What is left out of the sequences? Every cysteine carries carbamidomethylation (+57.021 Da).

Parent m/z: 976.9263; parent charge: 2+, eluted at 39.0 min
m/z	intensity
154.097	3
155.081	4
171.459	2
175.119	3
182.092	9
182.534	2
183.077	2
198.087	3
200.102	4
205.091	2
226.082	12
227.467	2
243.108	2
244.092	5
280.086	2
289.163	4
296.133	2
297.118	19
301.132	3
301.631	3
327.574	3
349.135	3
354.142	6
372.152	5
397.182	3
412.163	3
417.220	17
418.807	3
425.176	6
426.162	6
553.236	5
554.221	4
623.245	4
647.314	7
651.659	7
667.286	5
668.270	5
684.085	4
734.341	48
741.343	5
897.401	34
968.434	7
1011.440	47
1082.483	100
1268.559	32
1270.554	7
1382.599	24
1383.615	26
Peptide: QANEQNWANYSTEQNR
Probability correct: 0.99
Chemical formula: C80H117N27O31; Intensity explained: 80%; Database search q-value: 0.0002; Neutral mass: 1951.838 Da
Peak annotations: 175.119 (y1), 182.092 (b2-H2O), 183.077 (b2-NH3), 200.102 (b2), 226.082 (int NE-H2O), 243.108 (int QN), 244.092 (int NE), 289.163 (y2), 296.133 (b3-H2O), 297.118 (b3-NH3), 354.142 (int NEQ-H2O), 372.152 (int NEQ), 417.220 (y3), 425.176 (b4-H2O), 426.162 (b4-NH3), 553.236 (b5-H2O), 554.221 (b5-NH3), 647.314 (y5), 667.286 (b6-H2O), 668.270 (b6-NH3), 734.341 (y6), 897.401 (y7), 1011.440 (y8), 1082.483 (y9), 1268.559 (y10), 1382.599 (y11)

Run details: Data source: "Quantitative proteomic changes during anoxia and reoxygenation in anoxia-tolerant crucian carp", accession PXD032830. Sample conditions: organism: Carassius carassius. Enzymatic digestion was performed using trypsin. Note that the instrument was Q Exactive.